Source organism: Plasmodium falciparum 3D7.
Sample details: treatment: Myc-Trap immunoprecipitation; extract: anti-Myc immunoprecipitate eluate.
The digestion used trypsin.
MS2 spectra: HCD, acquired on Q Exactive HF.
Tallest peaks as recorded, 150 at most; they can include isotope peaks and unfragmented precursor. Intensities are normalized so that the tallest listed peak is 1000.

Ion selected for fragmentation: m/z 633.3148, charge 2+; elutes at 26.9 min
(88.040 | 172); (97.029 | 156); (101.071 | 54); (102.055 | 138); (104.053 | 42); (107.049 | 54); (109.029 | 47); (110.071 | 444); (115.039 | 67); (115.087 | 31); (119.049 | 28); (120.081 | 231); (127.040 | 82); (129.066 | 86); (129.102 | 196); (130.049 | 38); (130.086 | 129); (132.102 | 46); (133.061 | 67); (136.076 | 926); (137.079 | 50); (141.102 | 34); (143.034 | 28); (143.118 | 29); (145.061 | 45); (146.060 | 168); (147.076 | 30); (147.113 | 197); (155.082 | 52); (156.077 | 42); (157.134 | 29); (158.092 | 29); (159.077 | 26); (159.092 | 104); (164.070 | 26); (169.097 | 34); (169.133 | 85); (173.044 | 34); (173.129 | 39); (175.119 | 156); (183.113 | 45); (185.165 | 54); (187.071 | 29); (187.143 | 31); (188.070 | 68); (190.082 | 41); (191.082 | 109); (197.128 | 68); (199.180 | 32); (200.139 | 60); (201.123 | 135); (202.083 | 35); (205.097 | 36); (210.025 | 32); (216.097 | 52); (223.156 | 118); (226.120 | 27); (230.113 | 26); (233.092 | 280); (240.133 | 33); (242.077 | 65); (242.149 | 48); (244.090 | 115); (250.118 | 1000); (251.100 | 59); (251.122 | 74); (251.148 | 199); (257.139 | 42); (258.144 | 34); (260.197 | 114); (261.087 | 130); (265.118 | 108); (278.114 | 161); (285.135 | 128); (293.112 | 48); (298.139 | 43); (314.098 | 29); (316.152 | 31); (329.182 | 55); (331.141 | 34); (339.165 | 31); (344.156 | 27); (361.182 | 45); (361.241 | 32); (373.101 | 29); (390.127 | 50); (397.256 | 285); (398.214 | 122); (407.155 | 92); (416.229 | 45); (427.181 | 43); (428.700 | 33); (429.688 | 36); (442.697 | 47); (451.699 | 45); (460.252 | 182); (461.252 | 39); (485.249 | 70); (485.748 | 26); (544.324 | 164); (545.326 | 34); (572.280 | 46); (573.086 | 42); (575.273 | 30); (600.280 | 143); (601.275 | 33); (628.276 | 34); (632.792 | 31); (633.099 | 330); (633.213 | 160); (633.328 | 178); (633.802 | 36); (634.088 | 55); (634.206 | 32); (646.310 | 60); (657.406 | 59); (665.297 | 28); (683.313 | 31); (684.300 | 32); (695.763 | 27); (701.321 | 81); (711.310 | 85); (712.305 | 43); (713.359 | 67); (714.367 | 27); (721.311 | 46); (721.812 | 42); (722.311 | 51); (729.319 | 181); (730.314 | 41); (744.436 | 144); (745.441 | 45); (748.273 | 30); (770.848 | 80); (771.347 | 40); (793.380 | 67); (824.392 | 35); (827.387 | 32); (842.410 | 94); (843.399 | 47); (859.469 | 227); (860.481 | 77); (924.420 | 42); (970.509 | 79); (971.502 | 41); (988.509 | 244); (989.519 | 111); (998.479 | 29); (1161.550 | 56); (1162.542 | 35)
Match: NYEDSLFHIK
Conf.: confident
Runners-up: none
PTMs: none
Chemical formula: C58H84N14O18
Calculated monoisotopic mass: 1264.6088 Da
Error: +4.9 ppm
Explained intensity: 49%
Bonds covered: 8 of 9
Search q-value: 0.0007
Observed mass: 1264.615 Da
Order not shown by the fragments: N1-Y2
Assignments: imm D at 88.040 | imm E at 102.055 | imm H at 110.071 | imm F at 120.081 | y1-18 at 129.102 | y1-17 at 130.086 | imm Y at 136.076 | imm Y isotope at 137.079 | y1 at 147.113 | int(SL-28) at 173.129 | int(SL-18) at 183.113 | int(SL) at 201.123 | int(HI-28) at 223.156 | a2 at 250.118 | a2 isotope at 251.122 | int(HI) at 251.148 | int(FH-28) at 257.139 | y2 at 260.197 | b2-17 at 261.087 | int(YE-28) at 265.118 | b2 at 278.114 | int(FH) at 285.135 | int(YE) at 293.112 | int(DSL-18) at 298.139 | int(DSL) at 316.152 | b3-17 at 390.127 | y3 at 397.256 | b3 at 407.155 | int(SLFH) at 485.249 | y4 at 544.324 | y4 isotope at 545.326 | y5 at 657.406 | y6 at 744.436 | y6 isotope at 745.441 | y7 at 859.469 | y8 at 988.509 | y8 isotope at 989.519